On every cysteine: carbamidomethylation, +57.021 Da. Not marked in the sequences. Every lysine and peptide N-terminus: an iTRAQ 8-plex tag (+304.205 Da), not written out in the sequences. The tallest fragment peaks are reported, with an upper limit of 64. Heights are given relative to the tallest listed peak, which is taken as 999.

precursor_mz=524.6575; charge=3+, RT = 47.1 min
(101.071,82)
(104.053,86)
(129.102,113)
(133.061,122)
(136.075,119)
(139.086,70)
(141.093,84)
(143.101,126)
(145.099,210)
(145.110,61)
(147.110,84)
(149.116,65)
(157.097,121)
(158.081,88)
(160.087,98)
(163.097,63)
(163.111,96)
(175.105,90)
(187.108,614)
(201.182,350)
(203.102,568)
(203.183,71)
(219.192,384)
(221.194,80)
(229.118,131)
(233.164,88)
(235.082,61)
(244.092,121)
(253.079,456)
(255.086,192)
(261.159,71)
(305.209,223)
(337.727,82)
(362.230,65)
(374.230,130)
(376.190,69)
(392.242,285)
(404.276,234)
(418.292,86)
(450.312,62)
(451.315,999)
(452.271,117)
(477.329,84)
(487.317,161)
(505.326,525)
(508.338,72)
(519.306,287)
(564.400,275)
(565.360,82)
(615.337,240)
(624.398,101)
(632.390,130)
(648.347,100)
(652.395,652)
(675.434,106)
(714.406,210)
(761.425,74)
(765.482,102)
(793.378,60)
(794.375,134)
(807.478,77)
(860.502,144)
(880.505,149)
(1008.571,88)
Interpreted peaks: 451.315 is y1, 564.400 is y2, 807.478 is y4, 392.242 is b1, 505.326 is b2, 652.395 is b3, 765.482 is b4, 880.505 is b5, 1008.571 is b6, 675.434 is y3-NH3, 452.271 is y5-NH3^2, 487.317 is b2-H2O, 477.329 is a2, 624.398 is a3, 101.071 is Q immonium, 305.209 is whole tag
Best candidate: SIFLDQLK [more likely than not]; alternatively SLFLDQLK [less likely]
Neutral mass: 1570.951 Da

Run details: In terms of species, the sample is from Penaeus vannamei. Sample details: material: hepatopancreas; treatment: white spot syndrome virus infection; time: 12 h post infection. Digestion: trypsin. Instrument of acquisition: Q Exactive HF.